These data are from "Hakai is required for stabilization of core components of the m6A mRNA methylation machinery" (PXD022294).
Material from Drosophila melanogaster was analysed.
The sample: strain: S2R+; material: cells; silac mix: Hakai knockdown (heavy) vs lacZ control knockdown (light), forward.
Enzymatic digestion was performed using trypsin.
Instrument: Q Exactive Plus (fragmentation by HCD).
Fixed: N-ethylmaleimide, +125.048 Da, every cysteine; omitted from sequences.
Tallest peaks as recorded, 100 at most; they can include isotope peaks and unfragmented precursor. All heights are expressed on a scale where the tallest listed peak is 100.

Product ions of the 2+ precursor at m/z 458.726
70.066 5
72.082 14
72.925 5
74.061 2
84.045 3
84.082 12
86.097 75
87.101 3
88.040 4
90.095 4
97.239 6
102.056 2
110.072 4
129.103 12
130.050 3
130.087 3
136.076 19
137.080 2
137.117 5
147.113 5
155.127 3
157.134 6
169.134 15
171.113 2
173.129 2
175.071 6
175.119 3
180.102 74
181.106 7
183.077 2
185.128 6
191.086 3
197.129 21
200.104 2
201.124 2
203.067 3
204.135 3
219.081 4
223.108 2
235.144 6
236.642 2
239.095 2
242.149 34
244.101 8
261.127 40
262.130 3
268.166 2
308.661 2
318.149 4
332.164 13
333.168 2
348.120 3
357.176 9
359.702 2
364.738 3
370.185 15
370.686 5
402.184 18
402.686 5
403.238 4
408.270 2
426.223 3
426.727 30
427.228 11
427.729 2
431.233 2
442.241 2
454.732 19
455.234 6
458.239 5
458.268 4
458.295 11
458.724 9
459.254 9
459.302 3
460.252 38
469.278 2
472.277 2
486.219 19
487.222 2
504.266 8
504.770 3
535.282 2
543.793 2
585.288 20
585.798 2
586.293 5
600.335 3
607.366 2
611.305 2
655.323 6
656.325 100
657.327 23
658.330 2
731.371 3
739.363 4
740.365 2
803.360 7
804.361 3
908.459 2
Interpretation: LM(ox)AVEDGR(+10), 99%
Calculated mass: 915.4359 Da | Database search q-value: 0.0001 | Source protein: Programmed cell death protein 4 (Pdcd4, Q9VY91) | Location: 59-66 | Residues the ladder does not order: none
Assignments: 656.325 y6, 86.097 Imm-L/I, 261.127 b2, 242.149 y2, 426.727 precursor-CH4SO^2, 657.327 y6+i, 197.129 b2-CH4SO, 585.288 y5, 486.219 y4, 402.184 y7^2, 370.185 y7-CH4SO^2, 72.082 Imm-V, 332.164 b3, 427.228 precursor-CH4SO^2+i, 357.176 y3, 458.724 precursor^2, 803.360 y7, 185.128 y1, 586.293 y5+i, 370.686 y7-CH4SO^2+i, 402.686 y7^2+i, 219.081 internal M(ox)A, 739.363 y7-CH4SO, 88.040 Imm-D, 318.149 internal M(ox)AV, 403.238 a4, 191.086 internal M(ox)A-CO, 87.101 Imm-L/I+i, 804.361 y7+i, 262.130 b2+i, 84.045 Imm-E-H2O, 102.056 Imm-E, 268.166 b3-CH4SO, 171.113 internal AV, 333.168 b3+i, 487.222 y4+i, 611.305 b6-CH4SO, 427.729 precursor-CH4SO^2+2i, 658.330 y6+2i, 740.365 y7-CH4SO+i, 431.233 b4